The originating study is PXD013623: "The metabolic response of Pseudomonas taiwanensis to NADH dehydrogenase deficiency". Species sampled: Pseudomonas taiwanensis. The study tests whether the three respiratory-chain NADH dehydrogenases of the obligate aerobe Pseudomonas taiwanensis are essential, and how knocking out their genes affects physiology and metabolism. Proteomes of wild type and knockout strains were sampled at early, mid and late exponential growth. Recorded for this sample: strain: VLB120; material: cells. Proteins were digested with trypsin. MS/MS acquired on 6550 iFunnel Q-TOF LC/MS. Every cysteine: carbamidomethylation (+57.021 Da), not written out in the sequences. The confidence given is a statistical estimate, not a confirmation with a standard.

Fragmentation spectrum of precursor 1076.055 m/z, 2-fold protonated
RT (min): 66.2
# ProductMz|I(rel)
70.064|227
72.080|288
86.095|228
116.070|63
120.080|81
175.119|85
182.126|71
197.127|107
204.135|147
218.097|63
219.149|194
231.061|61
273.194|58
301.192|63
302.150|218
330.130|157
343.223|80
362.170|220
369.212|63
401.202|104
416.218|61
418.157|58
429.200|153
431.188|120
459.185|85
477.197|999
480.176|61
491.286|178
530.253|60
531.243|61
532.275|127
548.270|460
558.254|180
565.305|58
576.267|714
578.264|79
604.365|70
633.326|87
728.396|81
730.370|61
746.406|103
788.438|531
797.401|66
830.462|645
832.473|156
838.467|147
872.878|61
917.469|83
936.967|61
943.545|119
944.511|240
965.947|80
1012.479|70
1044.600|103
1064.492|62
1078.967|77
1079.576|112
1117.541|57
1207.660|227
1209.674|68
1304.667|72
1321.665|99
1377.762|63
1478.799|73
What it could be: {"FVDDVPTGIYTIPEISSIGK": "firm"}
PTMs: none
Formula: C99H155N21O32
Monoisotopic mass: 2150.1147 Da
Explained intensity: 69%
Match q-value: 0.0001
From protein: Soluble pyridine nucleotide transhydrogenase (sthA, A0ABR6V8M7)
Organism: Pseudomonas taiwanensis
Peak annotations: 204.135 y_2, 491.286 y_5, 604.365 y_6, 830.462 y_8, 943.545 y_9, 1044.600 y_10, 1207.660 y_11, 1377.762 y_13, 1478.799 y_14, 788.438 y_15^2, 362.170 b_3, 477.197 b_4, 576.267 b_5, 1321.665 b_12, 459.185 b_4-18, 558.254 b_5-18, 219.149 a_2, 548.270 a_5, 197.127 internal VP, 231.061 internal DD, 330.130 internal VDD, 369.212 internal PTGI, 429.200 internal VDDV, 532.275 internal PTGIY, 633.326 internal PTGIYT, 70.064 imm. P, 72.080 imm. V, 86.095 imm. L/I, 120.080 imm. F